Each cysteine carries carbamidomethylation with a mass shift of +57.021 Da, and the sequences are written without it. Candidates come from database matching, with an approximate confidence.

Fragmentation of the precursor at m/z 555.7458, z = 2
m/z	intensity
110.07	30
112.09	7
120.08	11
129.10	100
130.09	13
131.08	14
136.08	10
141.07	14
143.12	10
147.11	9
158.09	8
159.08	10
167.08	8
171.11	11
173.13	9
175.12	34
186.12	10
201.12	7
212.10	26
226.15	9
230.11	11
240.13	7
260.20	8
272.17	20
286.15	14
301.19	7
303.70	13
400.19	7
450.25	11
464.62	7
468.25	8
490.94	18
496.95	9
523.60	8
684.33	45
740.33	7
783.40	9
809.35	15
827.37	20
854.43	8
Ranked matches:
- SLQDEVS(ph)PR [95%]
Elemental formula: C42H72N13O20P
Theoretical neutral mass: 1109.4754 Da
Matched intensity: 23%
Backbone bonds with an ion: 3 of 8
Observed mass: 1109.477 Da
Residues the ladder does not order: S1-L2, Q3-S7
Fragment ions:
110.07	30	unknown
112.09	7	imm. R-NH3
120.08	11	unknown
129.10	100	unknown
130.09	13	unknown
131.08	14	unknown
136.08	10	unknown
141.07	14	unknown
143.12	10	unknown
147.11	9	unknown
158.09	8	y1-NH3
159.08	10	unknown
167.08	8	unknown
171.11	11	unknown
173.13	9	a2
175.12	34	y1
186.12	10	unknown
201.12	7	b2
212.10	26	unknown
226.15	9	unknown
230.11	11	unknown
240.13	7	unknown
260.20	8	unknown
272.17	20	y2
286.15	14	unknown
301.19	7	a3
303.70	13	unknown
400.19	7	unknown
450.25	11	unknown
464.62	7	unknown
468.25	8	unknown
490.94	18	unknown
496.95	9	unknown
523.60	8	unknown
684.33	45	y6-H3PO4
740.33	7	unknown
783.40	9	unknown
809.35	15	unknown
827.37	20	unknown
854.43	8	unknown

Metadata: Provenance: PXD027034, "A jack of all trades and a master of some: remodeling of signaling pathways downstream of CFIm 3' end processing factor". The sample derives from Homo sapiens. Conditions of this sample: material: cultured cells (cell line). Instrument | Q Exactive HF.